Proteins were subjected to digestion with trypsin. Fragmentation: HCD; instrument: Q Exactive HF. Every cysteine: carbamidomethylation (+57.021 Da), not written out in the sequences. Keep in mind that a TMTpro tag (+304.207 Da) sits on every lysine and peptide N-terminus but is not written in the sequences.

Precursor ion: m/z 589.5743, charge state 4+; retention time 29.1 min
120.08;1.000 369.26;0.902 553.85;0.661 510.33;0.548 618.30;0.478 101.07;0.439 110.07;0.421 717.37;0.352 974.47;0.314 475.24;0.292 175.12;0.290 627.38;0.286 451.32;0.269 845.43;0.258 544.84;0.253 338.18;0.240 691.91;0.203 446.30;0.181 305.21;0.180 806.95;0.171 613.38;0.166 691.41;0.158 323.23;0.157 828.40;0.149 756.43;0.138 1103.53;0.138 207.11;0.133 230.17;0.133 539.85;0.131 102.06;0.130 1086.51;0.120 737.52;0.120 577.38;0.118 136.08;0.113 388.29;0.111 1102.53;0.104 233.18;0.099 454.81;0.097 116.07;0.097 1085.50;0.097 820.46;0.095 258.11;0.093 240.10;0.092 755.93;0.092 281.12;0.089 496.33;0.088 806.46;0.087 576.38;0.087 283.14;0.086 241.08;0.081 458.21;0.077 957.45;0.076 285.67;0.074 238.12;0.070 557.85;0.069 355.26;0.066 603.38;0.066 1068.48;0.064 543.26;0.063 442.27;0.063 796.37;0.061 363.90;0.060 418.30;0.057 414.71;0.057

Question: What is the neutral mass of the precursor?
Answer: In daltons, 2354.268, from (m/z − 1.00728) × 4.

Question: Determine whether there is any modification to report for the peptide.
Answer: Yes. What should be reported: methylation on E11.

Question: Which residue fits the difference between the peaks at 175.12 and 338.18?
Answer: Difference 163.06, in line with tyrosine (Y) (residue mass 163.06).

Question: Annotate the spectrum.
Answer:
101.07 → imm(Q)
102.06 → imm(E)
110.07 → imm(H)
120.08 → imm(F)
136.08 → imm(Y)
175.12 → y1
238.12 → y3(2+)
240.10 → QE-18 internal
258.11 → QE internal
281.12 → E(+14.02)H internal
283.14 → PGQ internal
305.21 → cleaved tag
338.18 → y2
369.26 → b1(2+)
414.71 → y6-17(2+)
446.30 → b3(2+)
458.21 → y3-17
475.24 → y3
510.33 → b4(2+)
543.26 → y8-17(2+)
544.84 → b5-18(2+)
553.85 → b5(2+)
618.30 → y4
627.38 → b6(2+)
691.41 → b7(2+)
691.91 → b7(2+) iso1
717.37 → y5
737.52 → b1
755.93 → b8(2+)
756.43 → b8(2+) iso1
828.40 → y6-17
845.43 → y6
957.45 → y7-17
974.47 → y7
1085.50 → y8-17
1086.51 → y8-17 iso1
1102.53 → y8
1103.53 → y8 iso1

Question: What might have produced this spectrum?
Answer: KPGQSFQEQVE(+14.02)HYR
Estimated probability: 0.90

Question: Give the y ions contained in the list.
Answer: y1, y2, y3, y4, y5, y6, y7 and y8.

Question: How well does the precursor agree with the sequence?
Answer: Compared with the calculated m/z (589.5730), the error amounts to +2.2 ppm.

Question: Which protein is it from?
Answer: U2 snRNP-associated SURP motif-containing protein (U2SURP, O15042), residues 866 to 879.